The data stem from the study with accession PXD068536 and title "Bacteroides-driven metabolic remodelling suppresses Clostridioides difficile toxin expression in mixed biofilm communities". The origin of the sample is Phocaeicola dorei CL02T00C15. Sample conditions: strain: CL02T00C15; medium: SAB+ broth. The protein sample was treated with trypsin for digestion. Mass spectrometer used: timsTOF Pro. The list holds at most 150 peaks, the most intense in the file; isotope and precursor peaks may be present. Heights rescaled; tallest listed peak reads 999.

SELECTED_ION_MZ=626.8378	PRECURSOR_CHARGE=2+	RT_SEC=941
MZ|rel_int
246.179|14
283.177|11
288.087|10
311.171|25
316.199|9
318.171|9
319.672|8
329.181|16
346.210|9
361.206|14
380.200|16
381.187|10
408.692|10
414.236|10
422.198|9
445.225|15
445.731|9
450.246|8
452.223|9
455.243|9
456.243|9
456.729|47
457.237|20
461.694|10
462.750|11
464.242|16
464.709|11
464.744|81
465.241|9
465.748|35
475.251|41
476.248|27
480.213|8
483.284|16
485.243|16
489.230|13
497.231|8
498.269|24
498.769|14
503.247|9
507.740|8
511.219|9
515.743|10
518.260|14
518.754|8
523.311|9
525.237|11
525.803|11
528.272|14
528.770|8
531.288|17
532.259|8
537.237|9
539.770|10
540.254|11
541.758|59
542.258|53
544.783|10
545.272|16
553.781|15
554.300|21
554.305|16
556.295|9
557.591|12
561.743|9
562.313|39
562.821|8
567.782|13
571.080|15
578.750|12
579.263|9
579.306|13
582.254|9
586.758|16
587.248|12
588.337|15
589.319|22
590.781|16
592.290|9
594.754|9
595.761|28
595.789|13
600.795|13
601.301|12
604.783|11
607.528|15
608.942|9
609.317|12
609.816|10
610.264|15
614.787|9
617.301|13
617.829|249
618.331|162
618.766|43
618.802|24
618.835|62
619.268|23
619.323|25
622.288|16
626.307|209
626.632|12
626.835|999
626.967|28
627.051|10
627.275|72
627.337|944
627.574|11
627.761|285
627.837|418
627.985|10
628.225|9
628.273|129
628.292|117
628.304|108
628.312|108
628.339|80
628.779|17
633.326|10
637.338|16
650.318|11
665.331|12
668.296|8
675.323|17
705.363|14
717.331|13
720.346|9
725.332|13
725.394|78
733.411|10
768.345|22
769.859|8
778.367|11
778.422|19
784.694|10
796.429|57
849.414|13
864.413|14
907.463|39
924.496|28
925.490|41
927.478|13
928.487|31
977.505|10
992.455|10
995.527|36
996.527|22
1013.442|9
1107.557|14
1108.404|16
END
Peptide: EKAQAHIEAGAK (very high, 99%)
PTMs: none; Chemical formula: C53H89N17O18; Monoisotopic mass: 1251.6571 Da; Bonds covered: 10 of 11; Source protein: NAD-dependent glyceraldehyde-3-phosphate dehydrogenase (gap, A0AB35CA05); Protein positions: 105-116; Measured neutral mass: 1251.661 Da; Residues whose order the peaks leave open: A9-G10
Labelled peaks: y4 (346.210), y5 (475.251), y6 (588.337), y7 (725.394), y8 (796.429), y9 (924.496), y9²⁺ (462.750), y10 (995.527), y10²⁺ (498.269), y11²⁺ (562.313), b3 (329.181), b4 (457.237), b5 (528.272), b6 (665.331), b7 (778.422), b8 (907.463), b10²⁺ (518.260), b11²⁺ (553.781), y10-H2O (977.505), b3-H2O (311.171), b8-H2O²⁺ (445.225), b11-H2O²⁺ (544.783), b11-NH3²⁺ (545.272), a6 (637.338), precursor-H2O²⁺ (617.829), precursor²⁺ (626.835), int. QAHI (450.246), b8-H2O²⁺ 13C (445.731), y10²⁺ 13C (498.769), precursor-H2O²⁺ 13C (618.331), precursor-H2O²⁺ 13C2 (618.835), y10 13C (996.527)